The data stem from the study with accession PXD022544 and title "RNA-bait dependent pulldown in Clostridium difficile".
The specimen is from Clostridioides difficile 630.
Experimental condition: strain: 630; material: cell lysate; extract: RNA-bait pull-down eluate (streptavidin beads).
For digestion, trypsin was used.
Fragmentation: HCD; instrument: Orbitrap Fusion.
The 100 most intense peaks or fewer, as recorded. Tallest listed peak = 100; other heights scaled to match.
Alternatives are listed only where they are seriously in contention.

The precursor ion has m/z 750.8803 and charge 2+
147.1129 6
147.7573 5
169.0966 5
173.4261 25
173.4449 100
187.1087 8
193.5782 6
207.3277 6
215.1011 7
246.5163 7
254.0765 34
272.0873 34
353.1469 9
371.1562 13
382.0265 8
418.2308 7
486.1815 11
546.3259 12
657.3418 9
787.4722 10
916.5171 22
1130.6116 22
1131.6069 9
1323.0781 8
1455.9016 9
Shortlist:
- (+42.01)-NDVDVELQKAEAK, 85%
Mods: acetylation on the N-terminus; Calculated mass: 1499.7468 Da; Precursor mass error: -0.5 ppm; Explained intensity: 52%; Bond coverage: 8 of 12; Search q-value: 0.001; Species: Clostridioides difficile
Peaks accounted for: [(147.1129, "y1"), (187.1087, "int DV-28"), (215.1011, "int DV"), (254.0765, "b2-18"), (272.0873, "b2"), (353.1469, "b3-18"), (371.1562, "b3"), (418.2308, "y4"), (486.1815, "b4"), (546.3259, "y5"), (787.4722, "y7"), (916.5171, "y8"), (1130.6116, "y10"), (1131.6069, "y10 iso1")]